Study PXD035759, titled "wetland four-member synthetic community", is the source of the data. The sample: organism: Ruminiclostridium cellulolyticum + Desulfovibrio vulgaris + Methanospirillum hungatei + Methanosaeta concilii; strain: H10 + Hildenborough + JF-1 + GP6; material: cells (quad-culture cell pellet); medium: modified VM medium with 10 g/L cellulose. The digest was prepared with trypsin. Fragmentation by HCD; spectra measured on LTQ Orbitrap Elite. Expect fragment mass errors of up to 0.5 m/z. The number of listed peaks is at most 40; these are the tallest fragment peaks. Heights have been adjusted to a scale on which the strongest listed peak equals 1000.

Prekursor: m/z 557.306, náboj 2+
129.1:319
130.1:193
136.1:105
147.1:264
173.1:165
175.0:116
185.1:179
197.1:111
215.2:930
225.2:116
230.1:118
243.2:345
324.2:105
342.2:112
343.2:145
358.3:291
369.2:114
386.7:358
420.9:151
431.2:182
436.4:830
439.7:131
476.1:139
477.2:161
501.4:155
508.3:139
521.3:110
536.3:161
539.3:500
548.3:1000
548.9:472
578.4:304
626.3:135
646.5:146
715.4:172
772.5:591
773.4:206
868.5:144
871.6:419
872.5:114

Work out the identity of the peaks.
147.1 → y1
431.2 → y4
578.4 → y5
715.4 → y6
358.3 → y6 2+
772.5 → y7
386.7 → y7 2+
871.6 → y8
436.4 → y8 2+
243.2 → b2
342.2 → b3
536.3 → b5
868.5 → b8
129.1 → y1-H2O
343.2 → y3-NH3
225.2 → b2-H2O
324.2 → b3-H2O
215.2 → a2
508.3 → a5
548.3 → parent-H2O 2+
773.4 → y7 13C
872.5 → y8 13C

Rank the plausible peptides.
EIVGHFANVK
Reliability: 99%

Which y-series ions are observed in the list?
y1, y4, y5, y6, y7 and y8.

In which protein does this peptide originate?
Methyl-accepting chemotaxis sensory transducer (Ccel_0496, B8I6I6, Ruminiclostridium cellulolyticum), residues 383 to 392.

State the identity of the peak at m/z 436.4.
m/z 436.4 is assigned as y8 2+, that is, the last 8 residues (VGHFANVK), charge 2+.